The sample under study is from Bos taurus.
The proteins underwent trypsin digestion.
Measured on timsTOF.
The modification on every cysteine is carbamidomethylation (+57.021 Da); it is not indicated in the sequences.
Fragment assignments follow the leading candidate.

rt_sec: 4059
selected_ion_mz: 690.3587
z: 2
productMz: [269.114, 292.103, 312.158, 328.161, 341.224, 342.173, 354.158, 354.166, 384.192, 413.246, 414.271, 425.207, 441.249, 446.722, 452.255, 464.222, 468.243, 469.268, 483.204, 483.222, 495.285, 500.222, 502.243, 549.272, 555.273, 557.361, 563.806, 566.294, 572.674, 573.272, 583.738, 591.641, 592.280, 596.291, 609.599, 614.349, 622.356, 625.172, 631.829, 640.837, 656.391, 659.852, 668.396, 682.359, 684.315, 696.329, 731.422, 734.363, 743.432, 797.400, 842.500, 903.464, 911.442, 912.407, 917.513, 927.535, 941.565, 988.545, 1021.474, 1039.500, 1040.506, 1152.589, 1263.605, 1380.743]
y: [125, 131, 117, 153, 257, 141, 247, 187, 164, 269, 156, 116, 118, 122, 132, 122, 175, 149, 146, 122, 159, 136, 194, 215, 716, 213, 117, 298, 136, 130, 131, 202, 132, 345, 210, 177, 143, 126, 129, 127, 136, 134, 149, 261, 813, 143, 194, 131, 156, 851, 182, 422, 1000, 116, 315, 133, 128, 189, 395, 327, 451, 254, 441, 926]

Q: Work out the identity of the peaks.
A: {"b4-NH3+": 452.255, "y4+": 468.243, "b4+": 469.268, "y5+": 555.273, "b5-NH3+": 566.294, "y6+": 684.315, "y7+": 797.400, "y8+": 911.442, "y9+": 1039.500, "y10+": 1152.589}

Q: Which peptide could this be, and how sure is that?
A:
  LNLQNLESSFSK 99%

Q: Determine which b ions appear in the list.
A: b4.

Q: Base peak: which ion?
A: m/z 911.442 represents y8+, namely the last 8 residues (NLESSFSK), charge 1+.

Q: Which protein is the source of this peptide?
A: Ankyrin repeat and LEM domain-containing protein 2 (ANKLE2, E1BFD1), residues 747 to 758.